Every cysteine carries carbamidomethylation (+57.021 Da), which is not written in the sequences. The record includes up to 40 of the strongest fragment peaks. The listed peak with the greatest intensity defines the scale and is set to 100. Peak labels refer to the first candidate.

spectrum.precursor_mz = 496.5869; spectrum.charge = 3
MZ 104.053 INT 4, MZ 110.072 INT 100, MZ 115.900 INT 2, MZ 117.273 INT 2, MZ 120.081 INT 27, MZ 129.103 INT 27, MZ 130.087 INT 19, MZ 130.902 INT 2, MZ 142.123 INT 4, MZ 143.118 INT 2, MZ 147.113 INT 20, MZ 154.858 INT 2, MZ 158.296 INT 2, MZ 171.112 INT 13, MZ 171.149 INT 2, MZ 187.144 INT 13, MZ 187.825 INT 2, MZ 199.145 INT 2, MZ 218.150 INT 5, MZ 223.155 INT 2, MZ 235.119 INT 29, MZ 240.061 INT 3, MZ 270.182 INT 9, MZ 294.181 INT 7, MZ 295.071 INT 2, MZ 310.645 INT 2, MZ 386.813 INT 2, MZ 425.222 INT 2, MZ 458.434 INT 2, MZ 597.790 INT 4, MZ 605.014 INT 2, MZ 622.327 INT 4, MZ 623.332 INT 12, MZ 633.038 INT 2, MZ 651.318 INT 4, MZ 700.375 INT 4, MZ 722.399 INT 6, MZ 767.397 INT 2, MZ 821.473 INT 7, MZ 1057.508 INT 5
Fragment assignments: 147.113 y1 +K | 294.181 y2 +F | 425.222 y3 +M | 651.318 y5 +PE | 235.119 b2 +HP | 597.790 b10^2+ | 129.103 y1-H2O | 130.087 y1-NH3 | 700.375 PAFLRD internal | 104.053 imm M | 110.072 imm H | 120.081 imm F
Best hit: HPAFLRDPEMFK
Certainty: near certain, 99%
PTMs: none
Chemical formula: C69H102N18O17S
Theoretical neutral mass: 1486.7391 Da
Error: -0.2 ppm
Backbone bonds with an ion: 5 of 11
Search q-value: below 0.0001
From protein: Putative beta-lactamase domain protein (NVIE_022450, A0A060HSR7)
Location: 260-271
Order not shown by the fragments: H1-P2, A3-D7, P8-E9

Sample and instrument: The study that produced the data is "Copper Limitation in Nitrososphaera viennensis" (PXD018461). Organism of origin: Nitrososphaera viennensis EN76. Sample details: strain: EN76; material: cells; treatment: copper limitation (TETA chelator); time: 13 days; extract: TRIzol protein extract. The digesting enzyme was trypsin. Data acquired on Q Exactive Plus. Peaks come from MaxQuant's processed lists, in which most multiply charged fragments are given as 1+.